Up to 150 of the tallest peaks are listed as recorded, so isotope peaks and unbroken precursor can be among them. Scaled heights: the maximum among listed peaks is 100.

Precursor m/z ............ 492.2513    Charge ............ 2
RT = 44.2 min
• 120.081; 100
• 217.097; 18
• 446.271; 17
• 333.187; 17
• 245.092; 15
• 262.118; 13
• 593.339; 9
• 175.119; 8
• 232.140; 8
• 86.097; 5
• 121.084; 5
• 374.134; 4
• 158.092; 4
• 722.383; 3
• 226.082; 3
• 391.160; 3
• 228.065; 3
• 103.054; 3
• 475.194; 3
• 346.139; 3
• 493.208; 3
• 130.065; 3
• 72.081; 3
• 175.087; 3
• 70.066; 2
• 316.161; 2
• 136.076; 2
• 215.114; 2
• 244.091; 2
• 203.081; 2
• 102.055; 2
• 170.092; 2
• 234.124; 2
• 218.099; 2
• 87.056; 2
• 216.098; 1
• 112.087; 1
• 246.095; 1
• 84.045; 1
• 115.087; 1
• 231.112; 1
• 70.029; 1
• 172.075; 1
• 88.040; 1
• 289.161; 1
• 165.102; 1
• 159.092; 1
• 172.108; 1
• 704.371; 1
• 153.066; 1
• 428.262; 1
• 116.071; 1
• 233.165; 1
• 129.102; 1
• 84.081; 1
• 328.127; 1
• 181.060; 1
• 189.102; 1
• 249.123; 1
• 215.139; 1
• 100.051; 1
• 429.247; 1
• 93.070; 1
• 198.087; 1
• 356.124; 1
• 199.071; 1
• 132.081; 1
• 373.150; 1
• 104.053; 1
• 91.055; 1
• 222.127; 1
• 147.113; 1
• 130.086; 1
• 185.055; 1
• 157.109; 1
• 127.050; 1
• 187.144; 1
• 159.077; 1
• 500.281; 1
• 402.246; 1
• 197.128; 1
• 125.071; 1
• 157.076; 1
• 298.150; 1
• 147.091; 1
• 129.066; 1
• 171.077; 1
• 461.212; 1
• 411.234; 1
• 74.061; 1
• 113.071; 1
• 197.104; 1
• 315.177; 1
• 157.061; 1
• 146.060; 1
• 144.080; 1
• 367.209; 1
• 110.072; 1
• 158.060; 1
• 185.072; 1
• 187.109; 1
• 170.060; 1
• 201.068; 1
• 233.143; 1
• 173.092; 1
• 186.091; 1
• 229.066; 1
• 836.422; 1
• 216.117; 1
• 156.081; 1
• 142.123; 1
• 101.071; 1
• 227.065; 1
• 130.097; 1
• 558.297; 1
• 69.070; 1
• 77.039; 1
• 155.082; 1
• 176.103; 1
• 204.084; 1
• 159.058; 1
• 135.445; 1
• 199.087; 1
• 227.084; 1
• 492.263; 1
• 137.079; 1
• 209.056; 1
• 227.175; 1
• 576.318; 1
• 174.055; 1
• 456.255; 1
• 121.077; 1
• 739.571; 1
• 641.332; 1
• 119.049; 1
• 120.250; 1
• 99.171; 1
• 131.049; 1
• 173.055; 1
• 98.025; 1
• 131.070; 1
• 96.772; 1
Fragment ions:
175.119 y1 +R
232.140 y2 +G
333.187 y3 +T
446.271 y4 +I
593.339 y5 +F
722.383 y6 +E
836.422 y7 +N
262.118 b2 +FN
391.160 b3 +E
157.109 y1-H2O
158.092 y1-NH3
215.114 y2-NH3
315.177 y3-H2O
316.161 y3-NH3
428.262 y4-H2O
429.247 y4-NH3
576.318 y5-NH3
704.371 y6-H2O
245.092 b2-NH3
373.150 b3-H2O
374.134 b3-NH3
234.124 a2
159.077 internal TG
187.144 internal IT-CO
197.128 internal IT-H2O
215.139 internal IT
216.098 internal NE-CO
226.082 internal NE-H2O
244.091 internal NE
74.061 imm T
84.045 imm E-H2O
86.097 imm L/I
87.056 imm N
102.055 imm E
112.087 imm R-NH3
120.081 imm F
121.084 imm F 13C
216.117 y2-NH3 13C
227.084 internal NE-H2O 13C
233.143 y2 13C
246.095 b2-NH3 13C
Candidate sequences:
#1 FNEFITGR, 99%
Chemical formula: C45H66N12O13; Calculated mass: 982.4872 Da; Backbone bonds with an ion: 7 of 7; Source protein: 6,7-dimethyl-8-ribityllumazine synthase (ribH, A0A0B6AX28); Residues: 23-30; Protein's organism: Priestia megaterium

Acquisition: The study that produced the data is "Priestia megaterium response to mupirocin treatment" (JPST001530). The sample derives from Priestia megaterium NBRC 15308 = ATCC 14581. Sample conditions: strain: NBRC 15308 (ATCC 14581). Digestion enzyme: trypsin. The instrument was Q Exactive.